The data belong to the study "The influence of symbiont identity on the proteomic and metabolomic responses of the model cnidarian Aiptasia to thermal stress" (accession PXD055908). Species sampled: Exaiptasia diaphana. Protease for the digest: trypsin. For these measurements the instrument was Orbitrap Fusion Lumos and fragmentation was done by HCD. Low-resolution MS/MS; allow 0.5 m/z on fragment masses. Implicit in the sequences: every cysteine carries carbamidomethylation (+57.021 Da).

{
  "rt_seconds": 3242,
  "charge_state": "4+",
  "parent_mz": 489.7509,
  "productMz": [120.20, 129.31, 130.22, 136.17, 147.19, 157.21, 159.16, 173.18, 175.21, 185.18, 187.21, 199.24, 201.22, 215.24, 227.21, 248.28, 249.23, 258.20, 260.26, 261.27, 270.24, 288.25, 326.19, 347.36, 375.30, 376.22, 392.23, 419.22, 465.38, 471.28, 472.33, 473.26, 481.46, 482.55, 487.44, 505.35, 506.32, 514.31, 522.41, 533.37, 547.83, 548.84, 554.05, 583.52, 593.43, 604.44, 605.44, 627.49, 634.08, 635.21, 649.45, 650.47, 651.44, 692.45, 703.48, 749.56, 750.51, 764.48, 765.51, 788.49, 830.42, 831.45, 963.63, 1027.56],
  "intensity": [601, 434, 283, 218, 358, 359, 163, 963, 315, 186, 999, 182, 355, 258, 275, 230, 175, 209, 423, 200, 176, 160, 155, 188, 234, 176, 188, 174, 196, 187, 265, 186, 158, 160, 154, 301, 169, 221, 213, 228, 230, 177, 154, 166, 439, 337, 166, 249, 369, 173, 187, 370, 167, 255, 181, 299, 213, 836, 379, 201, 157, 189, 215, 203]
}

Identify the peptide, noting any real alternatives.
EKDHIADFAPEVAWVTK
How sure: firm

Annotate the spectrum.
- y1 +K, 147.19
- y2 +T, 248.28
- y3 +V, 347.36
- y4 +W, 533.37
- y5 +A, 604.44
- y6 +V, 703.48
- y8²⁺ +PE, 465.38
- b2 +EK, 258.20
- b3²⁺ +D, 187.21
- b9, 1027.56
- b9²⁺, 514.31
- b11²⁺ +PE, 627.49
- b9-H2O²⁺, 505.35
- immonium F, 120.20
- immonium W, 159.16
- y5 isotope, 605.44

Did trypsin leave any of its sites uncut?
No cut occurred after K2, so the count is 1.